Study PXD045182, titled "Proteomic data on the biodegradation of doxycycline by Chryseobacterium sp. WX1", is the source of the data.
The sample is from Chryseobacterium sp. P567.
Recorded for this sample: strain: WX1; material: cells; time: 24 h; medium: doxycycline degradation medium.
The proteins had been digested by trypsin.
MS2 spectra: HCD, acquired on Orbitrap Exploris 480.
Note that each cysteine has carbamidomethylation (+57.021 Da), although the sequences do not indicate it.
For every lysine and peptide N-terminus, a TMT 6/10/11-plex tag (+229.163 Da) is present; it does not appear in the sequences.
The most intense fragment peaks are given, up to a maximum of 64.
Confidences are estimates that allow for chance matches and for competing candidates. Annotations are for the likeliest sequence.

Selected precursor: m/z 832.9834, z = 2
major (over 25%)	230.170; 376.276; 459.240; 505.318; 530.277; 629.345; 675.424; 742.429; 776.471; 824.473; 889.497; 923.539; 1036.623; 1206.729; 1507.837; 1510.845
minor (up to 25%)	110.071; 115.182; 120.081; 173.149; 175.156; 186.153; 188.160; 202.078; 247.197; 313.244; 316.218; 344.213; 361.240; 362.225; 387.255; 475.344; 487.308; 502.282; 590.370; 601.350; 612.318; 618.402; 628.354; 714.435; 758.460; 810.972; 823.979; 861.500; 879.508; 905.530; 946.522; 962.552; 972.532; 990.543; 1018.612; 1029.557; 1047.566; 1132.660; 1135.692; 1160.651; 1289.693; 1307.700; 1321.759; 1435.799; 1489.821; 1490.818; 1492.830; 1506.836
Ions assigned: 376.276 is y1 +K, 505.318 is y2 +E, 618.402 is y3 +L, 675.424 is y4 +G, 776.471 is y5 +T, 923.539 is y6 +F, 1036.623 is y7 +L, 1135.692 is y8 +V, 1206.729 is y9 +A, 1321.759 is y10 +D, 344.213 is b1 +N, 459.240 is b2 +D, 530.277 is b3 +A, 629.345 is b4 +V, 742.429 is b5 +L, 889.497 is b6 +F, 990.543 is b7 +T, 1047.566 is b8 +G, 1160.651 is b9 +L, 1289.693 is b10 +E, 487.308 is y2-H2O, 758.460 is y5-H2O, 905.530 is y6-H2O, 1018.612 is y7-H2O, 612.318 is b4-NH3, 972.532 is b7-H2O, 1029.557 is b8-H2O, 316.218 is a1, 502.282 is a3, 601.350 is a4, 714.435 is a5, 861.500 is a6, 962.552 is a7, 1132.660 is a9, 823.979 is prec-H2O(2+), 824.473 is prec-NH3(2+), 120.081 is imm(F), 230.170 is tag ion
Candidate peptides:
  NDAVLFTGLEK	secure
PTMs: only the fixed ones
Elemental formula: C70[13C]8H127N15[15N]2O22
Calculated mass: 1663.9551 Da
Explained intensity: 84%
Backbone bonds with an ion: 10 of 10
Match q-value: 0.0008
Neutral mass: 1663.952 Da